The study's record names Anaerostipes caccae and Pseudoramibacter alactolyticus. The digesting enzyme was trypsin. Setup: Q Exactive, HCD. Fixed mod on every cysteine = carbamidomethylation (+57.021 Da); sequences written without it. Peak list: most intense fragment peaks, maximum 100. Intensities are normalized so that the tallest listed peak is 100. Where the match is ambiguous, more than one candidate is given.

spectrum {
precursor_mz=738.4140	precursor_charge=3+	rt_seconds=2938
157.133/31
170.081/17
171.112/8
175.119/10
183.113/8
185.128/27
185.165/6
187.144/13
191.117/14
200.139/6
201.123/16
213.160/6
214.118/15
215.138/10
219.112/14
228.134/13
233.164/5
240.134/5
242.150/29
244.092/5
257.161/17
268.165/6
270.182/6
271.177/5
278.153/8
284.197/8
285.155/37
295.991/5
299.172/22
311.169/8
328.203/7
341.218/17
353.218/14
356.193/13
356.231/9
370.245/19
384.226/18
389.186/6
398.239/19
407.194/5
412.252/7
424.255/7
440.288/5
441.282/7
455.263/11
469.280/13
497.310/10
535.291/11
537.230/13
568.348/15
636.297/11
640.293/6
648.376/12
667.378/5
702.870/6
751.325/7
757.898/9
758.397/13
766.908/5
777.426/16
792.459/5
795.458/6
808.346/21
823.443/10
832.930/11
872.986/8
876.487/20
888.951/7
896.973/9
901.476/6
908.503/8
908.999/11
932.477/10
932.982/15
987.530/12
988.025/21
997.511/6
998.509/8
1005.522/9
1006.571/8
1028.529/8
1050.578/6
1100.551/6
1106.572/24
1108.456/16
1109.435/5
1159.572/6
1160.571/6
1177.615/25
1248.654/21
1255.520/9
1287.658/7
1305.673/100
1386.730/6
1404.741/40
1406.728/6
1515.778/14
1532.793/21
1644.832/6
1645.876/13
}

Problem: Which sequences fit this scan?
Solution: LAGGVAVIQVGAATEVELKEMK
ID confidence: very high

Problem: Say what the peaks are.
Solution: a2 = 157.133, internal VA = 171.112, b2 = 185.128, internal VI-CO = 185.165, internal QV-CO = 200.139, internal VI = 213.160, internal GGV = 214.118, internal QV = 228.134, b3 = 242.150, internal VAV = 270.182, a4 = 271.177, y2 = 278.153, internal AVI = 284.197, internal QVG = 285.155, b4 = 299.172, internal VIQ = 341.218, internal QVGA = 356.193, a5 = 370.245, y3-H2O = 389.186, b5 = 398.239, y3 = 407.194, internal AVIQ = 412.252, internal VIQV = 440.288, a6 = 441.282, b6 = 469.280, y4 = 535.291, b7 = 568.348, y5 = 648.376, y13++ = 702.870, y14-H2O++ = 757.898, y14-NH3++ = 758.397, y14++ = 766.908, y6 = 777.426, b9-NH3 = 792.459, y15++ = 823.443, y16++ = 872.986, y7 = 876.487, y17++ = 908.503, y17++ M+1 = 908.999, y8-H2O = 987.530, y8 = 1005.522, y21++ = 1050.578, y9 = 1106.572, y10-NH3 = 1160.571, y10 = 1177.615, y11 = 1248.654, y12-H2O = 1287.658, y12 = 1305.673, y13-H2O = 1386.730, y13 = 1404.741, y14-NH3 = 1515.778, y14 = 1532.793, y15 = 1645.876

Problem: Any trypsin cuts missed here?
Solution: The peptide has 1, after K19.

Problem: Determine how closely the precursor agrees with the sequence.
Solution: Expected m/z 738.4118; deviation +2.9 ppm.

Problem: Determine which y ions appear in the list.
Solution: y2, y3, y4, y5, y6, y7, y8, y9, y10, y11, y12, y13, y14, y15, y16, y17 and y21.